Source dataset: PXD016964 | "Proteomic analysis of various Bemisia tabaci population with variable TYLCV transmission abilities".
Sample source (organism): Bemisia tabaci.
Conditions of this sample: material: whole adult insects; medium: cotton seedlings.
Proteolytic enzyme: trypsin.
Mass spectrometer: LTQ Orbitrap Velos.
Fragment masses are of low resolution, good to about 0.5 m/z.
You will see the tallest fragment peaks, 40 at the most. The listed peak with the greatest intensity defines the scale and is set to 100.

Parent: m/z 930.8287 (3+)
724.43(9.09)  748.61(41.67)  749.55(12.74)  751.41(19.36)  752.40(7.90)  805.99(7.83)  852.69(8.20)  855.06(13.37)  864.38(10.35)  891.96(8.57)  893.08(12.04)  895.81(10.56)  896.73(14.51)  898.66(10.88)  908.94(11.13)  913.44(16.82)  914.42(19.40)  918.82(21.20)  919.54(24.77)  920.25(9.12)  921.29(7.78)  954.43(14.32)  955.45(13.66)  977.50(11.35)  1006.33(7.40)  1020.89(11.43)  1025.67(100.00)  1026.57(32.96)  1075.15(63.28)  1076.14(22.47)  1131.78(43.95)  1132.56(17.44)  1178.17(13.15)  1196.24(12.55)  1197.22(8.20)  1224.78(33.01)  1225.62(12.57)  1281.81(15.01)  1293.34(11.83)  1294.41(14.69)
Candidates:
1. NNNGEIVPLHVQVGDKVLLPEYGGTK - 0.90
Modified residues: none
Error: -2.5 ppm
Share of listed intensity explained: 48%
Protein: 10 kDa heat shock protein, mitochondrial (BEMITA_LOCUS8462, A0A9P0AEP9)
Species: Bemisia tabaci
Precursor neutral mass: 2789.464 Da
Annotation:
724.43(9.09)(?)  748.61(41.67)(?)  749.55(12.74)(?)  751.41(19.36)(y7)  752.40(7.90)(y7 iso1)  805.99(7.83)(?)  852.69(8.20)(?)  855.06(13.37)(y24^3)  864.38(10.35)(y8)  891.96(8.57)(?)  893.08(12.04)(y25^3)  895.81(10.56)(?)  896.73(14.51)(?)  898.66(10.88)(b17-H2O^2)  908.94(11.13)(?)  913.44(16.82)(?)  914.42(19.40)(?)  918.82(21.20)(?)  919.54(24.77)(?)  920.25(9.12)(?)  921.29(7.78)(?)  954.43(14.32)(?)  955.45(13.66)(?)  977.50(11.35)(y9)  1006.33(7.40)(?)  1020.89(11.43)(b19^2)  1025.67(100.00)(y19^2)  1026.57(32.96)(?)  1075.15(63.28)(y20^2)  1076.14(22.47)(?)  1131.78(43.95)(y21^2)  1132.56(17.44)(?)  1178.17(13.15)(?)  1196.24(12.55)(y22^2)  1197.22(8.20)(?)  1224.78(33.01)(y23^2)  1225.62(12.57)(?)  1281.81(15.01)(y24^2)  1293.34(11.83)(?)  1294.41(14.69)(?)